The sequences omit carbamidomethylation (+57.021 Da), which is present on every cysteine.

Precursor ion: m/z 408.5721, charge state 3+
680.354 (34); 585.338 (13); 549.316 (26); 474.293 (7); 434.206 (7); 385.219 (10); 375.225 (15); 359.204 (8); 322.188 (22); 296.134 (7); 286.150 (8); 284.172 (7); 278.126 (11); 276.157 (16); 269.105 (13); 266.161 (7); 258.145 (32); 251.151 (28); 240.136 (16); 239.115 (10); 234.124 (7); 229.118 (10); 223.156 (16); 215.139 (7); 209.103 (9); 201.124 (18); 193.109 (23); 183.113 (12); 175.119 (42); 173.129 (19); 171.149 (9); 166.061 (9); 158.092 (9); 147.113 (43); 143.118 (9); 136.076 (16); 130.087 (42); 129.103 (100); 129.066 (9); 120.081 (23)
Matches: {"LHKELEVVEK": "99%"}
PTMs: none | Elemental formula: C55H94N14O17 | Monoisotopic mass: 1222.6921 Da | Mass error: +1.9 ppm | Protein match: Microtubule cross-linking factor 2 (MTCL2, O94964) | Location: 313-322 | Organism: Homo sapiens | Observed mass: 1222.694 Da | Order not shown by the fragments: L1-H2, K3-E6
Annotated peaks: 129.103 (y1-18) | 130.087 (y1-17) | 147.113 (y1) | 223.156 (a2) | 251.151 (b2) | 258.145 (y2-18) | 276.157 (y2) | 375.225 (y3) | 474.293 (y4)

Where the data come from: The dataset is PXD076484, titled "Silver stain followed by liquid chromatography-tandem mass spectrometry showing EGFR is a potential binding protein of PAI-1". organism=Homo sapiens. Experimental condition: strain: Panc-1; material: pancreatic ductal adenocarcinoma cells; treatment: pull-down with bait Flag-PAI-1; extract: anti-Flag immunoprecipitate. Proteins were subjected to digestion with trypsin. Instrument: Q Exactive Plus (fragmentation by HCD).